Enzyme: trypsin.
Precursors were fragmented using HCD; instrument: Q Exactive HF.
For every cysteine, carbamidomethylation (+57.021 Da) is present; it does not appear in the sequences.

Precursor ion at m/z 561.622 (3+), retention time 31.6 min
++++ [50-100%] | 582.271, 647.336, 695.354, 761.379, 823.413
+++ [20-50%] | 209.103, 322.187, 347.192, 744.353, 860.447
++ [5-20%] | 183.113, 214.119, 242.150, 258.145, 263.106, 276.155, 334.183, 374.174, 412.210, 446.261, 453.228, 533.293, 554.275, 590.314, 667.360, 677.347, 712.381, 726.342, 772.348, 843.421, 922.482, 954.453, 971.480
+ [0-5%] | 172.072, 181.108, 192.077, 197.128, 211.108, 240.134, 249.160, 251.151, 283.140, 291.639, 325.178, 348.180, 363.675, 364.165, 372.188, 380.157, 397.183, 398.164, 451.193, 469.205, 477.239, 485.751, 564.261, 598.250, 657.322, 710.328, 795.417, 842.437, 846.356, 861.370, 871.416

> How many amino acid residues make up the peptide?
Number of residues: 16.

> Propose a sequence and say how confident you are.
AHLMEIQVNGGSVAEK, almost certain, 99%

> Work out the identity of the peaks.
m/z 276.155: y2
m/z 347.192: y3
m/z 446.261: y4
m/z 533.293: y5
m/z 590.314: y6
m/z 647.336: y7
m/z 761.379: y8
m/z 860.447: y9
m/z 209.103: b2
m/z 322.187: b3
m/z 453.228: b4
m/z 582.271: b5
m/z 291.639: b5^2+
m/z 695.354: b6
m/z 348.180: b6^2+
m/z 823.413: b7
m/z 412.210: b7^2+
m/z 922.482: b8
m/z 258.145: y2-18
m/z 744.353: y8-17
m/z 372.188: y8-18^2+
m/z 842.437: y9-18
m/z 843.421: y9-17
m/z 971.480: y10-17
m/z 485.751: y10-18^2+
m/z 564.261: b5-18
m/z 677.347: b6-18
m/z 181.108: a2
m/z 554.275: a5
m/z 667.360: a6
m/z 795.417: a7
m/z 172.072: internal NG
m/z 214.119: internal VN
m/z 242.150: internal IQ
m/z 251.151: internal HL
m/z 374.174: internal LME

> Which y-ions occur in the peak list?
y2, y3, y4, y5, y6, y7, y8 and y9.

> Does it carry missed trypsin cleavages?
Missed sites: 0.